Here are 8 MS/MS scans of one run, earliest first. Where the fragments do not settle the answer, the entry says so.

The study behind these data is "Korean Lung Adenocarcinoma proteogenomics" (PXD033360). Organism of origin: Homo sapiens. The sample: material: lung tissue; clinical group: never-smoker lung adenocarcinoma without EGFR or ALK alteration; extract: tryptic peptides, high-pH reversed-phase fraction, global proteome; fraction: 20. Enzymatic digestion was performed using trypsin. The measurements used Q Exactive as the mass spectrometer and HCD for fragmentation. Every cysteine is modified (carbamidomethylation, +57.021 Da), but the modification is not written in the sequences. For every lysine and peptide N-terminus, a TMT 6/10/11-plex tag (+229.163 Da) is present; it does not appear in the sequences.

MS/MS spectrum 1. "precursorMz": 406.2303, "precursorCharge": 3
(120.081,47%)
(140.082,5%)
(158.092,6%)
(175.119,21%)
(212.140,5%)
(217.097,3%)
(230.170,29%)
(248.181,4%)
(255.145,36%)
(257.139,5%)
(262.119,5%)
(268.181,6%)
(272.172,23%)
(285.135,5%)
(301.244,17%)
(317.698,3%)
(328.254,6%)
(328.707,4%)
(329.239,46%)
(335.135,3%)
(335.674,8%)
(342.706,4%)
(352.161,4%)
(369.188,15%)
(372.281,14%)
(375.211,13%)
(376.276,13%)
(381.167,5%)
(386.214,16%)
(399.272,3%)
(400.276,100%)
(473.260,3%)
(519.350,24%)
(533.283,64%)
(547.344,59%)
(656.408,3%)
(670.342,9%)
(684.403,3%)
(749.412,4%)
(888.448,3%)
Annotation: 175.12 (y1); 272.17 (y2); 386.21 (y3); 533.28 (y4); 670.34 (y5); 335.67 (y5++); 888.45 (y7); 329.24 (b1); 400.28 (b2); 547.34 (b3); 684.40 (b4); 342.71 (b4++); 473.26 (b6++); 158.09 (y1-NH3); 255.15 (y2-NH3); 369.19 (y3-NH3); 301.24 (a1); 372.28 (a2); 519.35 (a3); 656.41 (a4); 257.14 (int(FH-CO)); 262.12 (int(FN)); 285.14 (int(FH)); 120.08 (Imm-F); 230.17 (tag ion)
Best candidate: VAFHFNPR [99%]

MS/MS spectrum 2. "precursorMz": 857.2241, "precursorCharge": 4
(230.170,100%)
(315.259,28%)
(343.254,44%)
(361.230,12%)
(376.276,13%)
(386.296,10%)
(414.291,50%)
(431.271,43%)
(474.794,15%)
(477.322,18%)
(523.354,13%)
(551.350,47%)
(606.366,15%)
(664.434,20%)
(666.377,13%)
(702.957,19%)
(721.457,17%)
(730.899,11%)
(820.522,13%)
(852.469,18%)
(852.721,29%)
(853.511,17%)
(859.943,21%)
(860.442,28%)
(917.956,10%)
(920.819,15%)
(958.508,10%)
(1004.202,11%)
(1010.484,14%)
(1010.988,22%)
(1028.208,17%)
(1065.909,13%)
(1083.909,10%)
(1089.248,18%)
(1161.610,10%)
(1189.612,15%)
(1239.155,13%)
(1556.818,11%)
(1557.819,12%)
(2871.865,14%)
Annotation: 376.28 (y1); 477.32 (y2); 606.37 (y3); 431.27 (y5++); 666.38 (y9++); 730.90 (y10++); 859.94 (y12++); 1010.48 (y15++); 920.82 (y20+++); 958.51 (y21+++); 1004.20 (y22+++); 343.25 (b1); 414.29 (b2); 551.35 (b3); 664.43 (b4); 721.46 (b5); 361.23 (b5++); 820.52 (b6); 474.79 (b7++); 702.96 (b9++); 853.51 (b12++); 315.26 (a1); 386.30 (a2); 523.35 (a3); 852.47 (parent-NH3++++); 230.17 (tag ion); 852.72 (parent-NH3++++ M+1); 860.44 (y12++ M+1); 1010.99 (y15++ M+1)
Best candidate: LAHLGVQVKGEDEEENNLEVRETK picked at isotope +2 [98%]

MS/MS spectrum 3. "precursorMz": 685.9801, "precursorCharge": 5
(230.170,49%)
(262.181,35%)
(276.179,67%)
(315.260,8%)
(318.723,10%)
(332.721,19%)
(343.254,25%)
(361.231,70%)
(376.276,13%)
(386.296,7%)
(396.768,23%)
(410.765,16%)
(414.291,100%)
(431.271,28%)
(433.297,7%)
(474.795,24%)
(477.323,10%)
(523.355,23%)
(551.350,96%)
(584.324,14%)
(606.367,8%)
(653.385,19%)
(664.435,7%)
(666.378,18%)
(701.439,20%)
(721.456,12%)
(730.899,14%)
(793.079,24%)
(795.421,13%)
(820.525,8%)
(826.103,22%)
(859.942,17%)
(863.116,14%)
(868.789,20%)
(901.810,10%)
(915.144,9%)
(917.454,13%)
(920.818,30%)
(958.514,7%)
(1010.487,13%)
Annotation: 376.28 (y1); 477.32 (y2); 606.37 (y3); 431.27 (y5++); 666.38 (y9++); 730.90 (y10++); 795.42 (y11++); 859.94 (y12++); 917.45 (y13++); 1010.49 (y15++); 793.08 (y16+++); 826.10 (y17+++); 868.79 (y18+++); 901.81 (y19+++); 920.82 (y20+++); 958.51 (y21+++); 343.25 (b1); 414.29 (b2); 551.35 (b3); 276.18 (b3++); 664.44 (b4); 332.72 (b4++); 721.46 (b5); 361.23 (b5++); 820.53 (b6); 410.77 (b6++); 474.80 (b7++); 315.26 (a1); 386.30 (a2); 523.36 (a3); 230.17 (tag ion)
Best candidate: LAHLGVQVKGEDEEENNLEVRETK picked at isotope +2 [99%]

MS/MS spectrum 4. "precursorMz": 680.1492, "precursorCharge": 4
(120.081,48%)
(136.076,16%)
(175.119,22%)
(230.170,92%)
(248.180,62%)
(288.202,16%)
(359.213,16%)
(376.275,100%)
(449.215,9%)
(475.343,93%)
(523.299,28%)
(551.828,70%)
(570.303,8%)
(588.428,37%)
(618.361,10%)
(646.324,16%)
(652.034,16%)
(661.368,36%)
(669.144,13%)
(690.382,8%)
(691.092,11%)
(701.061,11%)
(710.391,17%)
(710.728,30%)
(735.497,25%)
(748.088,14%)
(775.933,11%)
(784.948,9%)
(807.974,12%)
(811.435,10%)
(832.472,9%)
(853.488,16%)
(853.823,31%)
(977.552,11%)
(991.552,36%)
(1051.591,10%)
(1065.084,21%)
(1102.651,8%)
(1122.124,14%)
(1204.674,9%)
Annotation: 376.28 (y1); 475.34 (y2); 588.43 (y3); 735.50 (y4); 807.97 (y12++); 691.09 (y14+++); 359.21 (b1); 646.32 (b4); 1102.65 (b6); 551.83 (b6++); 523.30 (b10+++); 618.36 (b13+++); 991.55 (b14++); 661.37 (b14+++); 1065.08 (b15++); 710.39 (b15+++); 748.09 (b16+++); 775.93 (b10-NH3++); 832.47 (b11-NH3++); 120.08 (Imm-F); 230.17 (tag ion); 710.73 (b15+++ M+1)
Best candidate: EASEVKPPRDITAEFLVK picked at isotope +1 [99%]

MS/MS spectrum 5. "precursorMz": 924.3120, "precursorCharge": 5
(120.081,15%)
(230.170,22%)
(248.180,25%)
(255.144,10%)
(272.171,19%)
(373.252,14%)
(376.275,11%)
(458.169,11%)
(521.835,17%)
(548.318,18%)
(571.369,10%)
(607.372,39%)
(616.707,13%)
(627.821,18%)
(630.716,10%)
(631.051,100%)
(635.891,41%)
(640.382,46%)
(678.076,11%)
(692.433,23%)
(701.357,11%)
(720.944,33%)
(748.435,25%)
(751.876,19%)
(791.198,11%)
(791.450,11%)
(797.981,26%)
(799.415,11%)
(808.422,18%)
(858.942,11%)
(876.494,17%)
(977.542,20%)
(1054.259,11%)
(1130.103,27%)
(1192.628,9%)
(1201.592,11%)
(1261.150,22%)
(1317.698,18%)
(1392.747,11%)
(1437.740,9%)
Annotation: 272.17 (y2); 548.32 (y4); 748.44 (y6); 876.49 (y7); 977.54 (y8); 1192.63 (y10); 1392.75 (y12); 1130.10 (y20++); 1261.15 (y22++); 1317.70 (y23++); 373.25 (b3++); 521.84 (b6++); 571.37 (b7++); 635.89 (b8++); 692.43 (b9++); 720.94 (b10++); 797.98 (b12++); 255.14 (y2-NH3); 120.08 (Imm-F); 230.17 (tag ion)
Best candidate: TGKPLSVELGPGIM[Oxidation]GAIFDGIQRPLSDISSQTQSIYIPR picked at isotope +1 [50%] / TGKPLSVELGP[Oxidation]GIMGAIFDGIQRPLSDISSQTQSIYIPR picked at isotope +1 [35%]

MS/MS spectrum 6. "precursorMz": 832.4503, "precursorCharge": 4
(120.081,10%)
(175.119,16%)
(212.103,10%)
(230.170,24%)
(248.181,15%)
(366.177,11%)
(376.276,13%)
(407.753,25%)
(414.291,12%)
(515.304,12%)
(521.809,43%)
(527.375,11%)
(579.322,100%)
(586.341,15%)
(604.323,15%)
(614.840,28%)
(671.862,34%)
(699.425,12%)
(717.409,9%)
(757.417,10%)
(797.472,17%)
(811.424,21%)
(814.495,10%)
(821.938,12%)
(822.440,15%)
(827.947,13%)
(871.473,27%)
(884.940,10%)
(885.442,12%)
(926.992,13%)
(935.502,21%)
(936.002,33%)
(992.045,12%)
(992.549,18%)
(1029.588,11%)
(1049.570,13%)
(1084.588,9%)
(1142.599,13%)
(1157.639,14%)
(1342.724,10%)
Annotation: 175.12 (y1); 604.32 (y5); 717.41 (y6); 1029.59 (y9); 757.42 (y13++); 821.94 (y14++); 871.47 (y15++); 935.50 (y16++); 992.05 (y17++); 1084.59 (y19++); 814.50 (b5); 407.75 (b5++); 521.81 (b7++); 1157.64 (b8); 579.32 (b8++); 614.84 (b9++); 1342.72 (b10); 671.86 (b10++); 926.99 (y16-NH3++); 797.47 (b5-NH3); 230.17 (tag ion); 822.44 (y14++ M+1); 936.00 (y16++ M+1); 992.55 (y17++ M+1)
Best candidate: RLVSELDDANLQVENVRDQALILMNAR picked at isotope +2 [90%] / RLVSELDDANLQ[Deamidated]VENVRDQALILMNAR picked at isotope +1 [5%]

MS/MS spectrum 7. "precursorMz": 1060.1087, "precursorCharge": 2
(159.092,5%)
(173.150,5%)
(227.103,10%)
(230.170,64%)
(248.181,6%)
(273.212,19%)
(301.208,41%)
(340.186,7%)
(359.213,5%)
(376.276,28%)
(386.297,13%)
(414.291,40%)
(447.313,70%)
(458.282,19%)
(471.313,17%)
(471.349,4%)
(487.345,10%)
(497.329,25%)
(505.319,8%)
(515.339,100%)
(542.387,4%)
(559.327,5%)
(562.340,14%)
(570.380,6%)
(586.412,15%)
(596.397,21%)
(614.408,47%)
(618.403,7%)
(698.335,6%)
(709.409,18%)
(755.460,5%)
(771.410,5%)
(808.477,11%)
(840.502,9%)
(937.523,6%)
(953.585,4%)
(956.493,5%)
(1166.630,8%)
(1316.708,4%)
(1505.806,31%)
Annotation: 376.28 (y1); 447.31 (y2); 562.34 (y3); 709.41 (y4); 808.48 (y5); 937.52 (y6); 1166.63 (y8); 1505.81 (y11); 301.21 (b1); 414.29 (b2); 515.34 (b3); 614.41 (b4); 840.50 (b6); 953.59 (b7); 497.33 (b3-H2O); 596.40 (b4-H2O); 273.21 (a1); 386.30 (a2); 487.35 (a3); 586.41 (a4); 227.10 (int(PE)); 340.19 (int(PEL)); 698.34 (int(PELTQQ[Deamidated])); 230.17 (tag ion)
Best candidate: ALTVPELTQQ[Deamidated]VFDAK [90%] / ALTVPELTQ[Deamidated]QVFDAK [5%]

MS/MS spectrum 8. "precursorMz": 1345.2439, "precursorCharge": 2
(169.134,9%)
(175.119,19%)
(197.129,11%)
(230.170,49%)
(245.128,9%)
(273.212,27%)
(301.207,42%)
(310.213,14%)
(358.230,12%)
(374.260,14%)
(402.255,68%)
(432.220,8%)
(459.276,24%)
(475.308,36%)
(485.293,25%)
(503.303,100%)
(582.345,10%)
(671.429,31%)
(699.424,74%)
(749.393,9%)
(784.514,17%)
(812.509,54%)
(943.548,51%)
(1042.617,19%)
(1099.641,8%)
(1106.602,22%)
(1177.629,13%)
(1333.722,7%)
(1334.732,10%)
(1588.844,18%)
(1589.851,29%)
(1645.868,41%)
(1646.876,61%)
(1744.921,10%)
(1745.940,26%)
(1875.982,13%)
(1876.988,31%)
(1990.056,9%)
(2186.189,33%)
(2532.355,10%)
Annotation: 175.12 (y1); 432.22 (y3); 749.39 (y6); 1106.60 (y9); 1177.63 (y10); 1333.72 (y12); 1588.84 (y15); 1645.87 (y16); 1875.98 (y18); 301.21 (b1); 402.26 (b2); 503.30 (b3); 699.42 (b5); 812.51 (b6); 943.55 (b7); 1042.62 (b8); 1099.64 (b9); 485.29 (b3-H2O); 582.35 (b4-H2O); 273.21 (a1); 374.26 (a2); 475.31 (a3); 671.43 (a5); 784.51 (a6); 169.13 (int(PV-CO)); 197.13 (int(PV)); 245.13 (int(PF)); 310.21 (int(PVI)); 230.17 (tag ion); 1334.73 (y12 M+1); 1589.85 (y15 M+1); 1646.88 (y16 M+1); 1876.99 (y18 M+1)
Best candidate: ATTPVIMVGPGTGVAPFIGFIQER picked at isotope +2 [99%]